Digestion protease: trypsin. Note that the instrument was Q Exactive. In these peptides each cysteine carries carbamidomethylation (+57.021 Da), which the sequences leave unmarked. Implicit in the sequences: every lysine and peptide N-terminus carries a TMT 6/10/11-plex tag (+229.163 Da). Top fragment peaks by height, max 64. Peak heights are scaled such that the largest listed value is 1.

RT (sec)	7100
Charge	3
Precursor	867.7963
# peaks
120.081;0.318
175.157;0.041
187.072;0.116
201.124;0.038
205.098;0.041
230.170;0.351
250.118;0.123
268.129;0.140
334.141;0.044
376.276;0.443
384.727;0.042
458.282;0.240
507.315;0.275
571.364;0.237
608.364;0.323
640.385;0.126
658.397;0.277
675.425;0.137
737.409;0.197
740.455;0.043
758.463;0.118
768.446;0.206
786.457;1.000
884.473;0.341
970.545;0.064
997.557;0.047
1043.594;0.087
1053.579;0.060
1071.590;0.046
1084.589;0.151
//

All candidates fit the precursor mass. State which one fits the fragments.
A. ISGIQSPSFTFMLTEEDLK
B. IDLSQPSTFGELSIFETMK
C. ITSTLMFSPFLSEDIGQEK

Pick B, IDLSQPSTFGELSIFETMK.

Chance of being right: 99%
Identified fragments: b5 786.457, y1 376.276, tag ion 230.170, y5 884.473, y3 608.364, F immonium 120.081, b4 658.397, y2 507.315, b2 458.282, b3 571.364, b5-18 768.446, y4 737.409, y7 1084.589, b4-18 640.385, a5 758.463, int GE 187.072, a8 1043.594, b7 970.545, b8-18 1053.579, y6 997.557, b8 1071.590, int FGE 334.141, int FG 205.098, int LS 201.124